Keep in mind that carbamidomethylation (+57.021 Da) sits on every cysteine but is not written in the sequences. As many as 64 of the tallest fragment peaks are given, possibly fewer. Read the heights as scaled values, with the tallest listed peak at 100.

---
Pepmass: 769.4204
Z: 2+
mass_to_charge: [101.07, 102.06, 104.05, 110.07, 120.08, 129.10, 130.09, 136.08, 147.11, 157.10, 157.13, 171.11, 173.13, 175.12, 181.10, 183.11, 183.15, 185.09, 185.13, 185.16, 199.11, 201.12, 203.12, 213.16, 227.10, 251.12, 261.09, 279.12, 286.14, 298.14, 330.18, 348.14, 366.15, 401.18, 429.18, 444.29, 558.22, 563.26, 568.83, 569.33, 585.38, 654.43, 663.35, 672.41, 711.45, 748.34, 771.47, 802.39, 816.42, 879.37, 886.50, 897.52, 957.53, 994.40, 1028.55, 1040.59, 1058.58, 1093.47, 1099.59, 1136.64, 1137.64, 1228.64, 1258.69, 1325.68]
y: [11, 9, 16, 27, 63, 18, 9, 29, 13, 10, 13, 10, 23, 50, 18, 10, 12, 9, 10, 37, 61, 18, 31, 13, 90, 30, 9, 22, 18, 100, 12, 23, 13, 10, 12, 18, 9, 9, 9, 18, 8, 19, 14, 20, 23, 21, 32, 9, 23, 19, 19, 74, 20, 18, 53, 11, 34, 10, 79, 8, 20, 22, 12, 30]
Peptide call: IVPEAMEGGPIGLVR, 99%
Elemental formula: C68H116N18O20S; Precursor error: -4.6 ppm; Backbone bonds with an ion: 9 of 14; Protein: dihydroxy-acid dehydratase (NCU04579, Q1K658); Organism: Neurospora crassa; Peptide ends: one end was not made by the enzyme
Marked peaks:
- y1, 175.12
- y4, 444.29
- y6, 654.43
- y7, 711.45
- y9, 897.52
- y10, 1028.55
- y11, 1099.59
- y12, 1228.64
- y13, 1325.68
- y13++, 663.35
- b2, 213.16
- a2, 185.16
- int. PEA, 298.14
- int. PEAM, 429.18
- int. PEAME, 558.22
- E immonium, 102.06
- M immonium, 104.05

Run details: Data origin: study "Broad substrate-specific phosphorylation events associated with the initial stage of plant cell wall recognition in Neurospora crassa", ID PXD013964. Organism(s): Neurospora crassa. Digestion: trypsin. Instrument for these spectra: Q Exactive.